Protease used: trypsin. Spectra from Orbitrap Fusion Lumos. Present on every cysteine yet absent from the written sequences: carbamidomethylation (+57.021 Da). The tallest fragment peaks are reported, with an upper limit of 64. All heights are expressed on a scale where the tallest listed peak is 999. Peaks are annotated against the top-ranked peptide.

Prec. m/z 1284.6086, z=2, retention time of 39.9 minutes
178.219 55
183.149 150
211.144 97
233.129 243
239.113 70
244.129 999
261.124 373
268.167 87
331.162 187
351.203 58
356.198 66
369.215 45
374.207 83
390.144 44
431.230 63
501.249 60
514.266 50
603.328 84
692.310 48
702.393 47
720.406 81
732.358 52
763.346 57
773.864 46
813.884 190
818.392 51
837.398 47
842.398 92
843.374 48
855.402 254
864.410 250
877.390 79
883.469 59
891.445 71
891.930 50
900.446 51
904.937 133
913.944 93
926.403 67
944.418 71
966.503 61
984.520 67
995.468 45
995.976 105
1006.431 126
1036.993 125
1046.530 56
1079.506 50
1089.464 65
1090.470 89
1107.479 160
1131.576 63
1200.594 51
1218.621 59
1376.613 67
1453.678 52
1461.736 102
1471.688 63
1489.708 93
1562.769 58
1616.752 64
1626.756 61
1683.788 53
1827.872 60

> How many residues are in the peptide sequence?
Residues: 23.

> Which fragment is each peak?
244.129 y2, 331.162 y3, 1079.506 y9, 1461.736 y13, 1562.769 y14, 261.124 b2, 374.207 b3, 431.230 b4, 692.310 b6, 763.346 b7, 877.390 b8, 1006.431 b9, 1107.479 b10, 1376.613 b13, 1489.708 b14, 1626.756 b15, 813.884 b15^2+, 864.410 b16^2+, 913.944 b17^2+, 995.468 b18^2+, 356.198 b3-18, 514.266 b5-18, 1089.464 b10-18, 1471.688 b14-18, 855.402 b16-18^2+, 904.937 b17-18^2+, 1036.993 b19-18^2+, 233.129 a2, 183.149 int. PI-28, 211.144 int. PI, 239.113 int. HT, 268.167 int. PIG, 369.215 int. PIGT, 390.144 int. GTCA, 501.249 int. HTVY, 995.976 b18^2+ 13C

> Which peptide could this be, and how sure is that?
YPIGTCANETPTALHTVYTFSPQ 0.90; or PYIGTCANETPTALHTVYTFSPQ 0.05

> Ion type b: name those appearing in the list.
b2, b3, b4, b6, b7, b8, b9, b10, b13, b14, b15, b16, b17 and b18.

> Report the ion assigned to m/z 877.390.
m/z 877.390: b8, the first 8 residues (YPIGTCAN), charge 1+.

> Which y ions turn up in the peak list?
y2, y3, y9, y13 and y14.